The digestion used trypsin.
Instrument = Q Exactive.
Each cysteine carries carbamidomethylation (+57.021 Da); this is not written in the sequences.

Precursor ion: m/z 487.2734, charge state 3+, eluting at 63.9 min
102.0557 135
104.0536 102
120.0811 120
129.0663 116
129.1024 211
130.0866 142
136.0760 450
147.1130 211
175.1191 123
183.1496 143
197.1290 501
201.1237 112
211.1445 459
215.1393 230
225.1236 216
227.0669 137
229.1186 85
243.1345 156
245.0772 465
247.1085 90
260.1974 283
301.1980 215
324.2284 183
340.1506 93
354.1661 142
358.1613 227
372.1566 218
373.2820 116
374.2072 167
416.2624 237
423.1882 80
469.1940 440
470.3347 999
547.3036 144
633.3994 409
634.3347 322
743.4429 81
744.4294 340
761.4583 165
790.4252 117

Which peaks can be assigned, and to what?
147.1130  y1 +K
260.1974  y2 +I
373.2820  y3 +L
470.3347  y4 +P
633.3994  y5 +Y
761.4583  y6 +Q
243.1345  b2 +EI
129.1024  y1-H2O
130.0866  y1-NH3
744.4294  y6-NH3
225.1236  b2-H2O
354.1661  b3-H2O
469.1940  b4-H2O
102.0557  a1
215.1393  a2
183.1496  internal PL-CO
201.1237  internal DL-CO
211.1445  internal PL
227.0669  internal ED-H2O
229.1186  internal DL
245.0772  internal ED
324.2284  internal PLI
340.1506  internal IED-H2O
358.1613  internal IED
374.2072  internal YPL
136.0760  immonium Y

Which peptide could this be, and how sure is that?
1. EIEDLVQYPLIK (0.99)
Apparently also in the isolation window: LGANAMLGVSMAVAR/3 at m/z 487.60, with y1 175.1191, y4 416.2624, y5 547.3036, y6 634.3347, y8 790.4252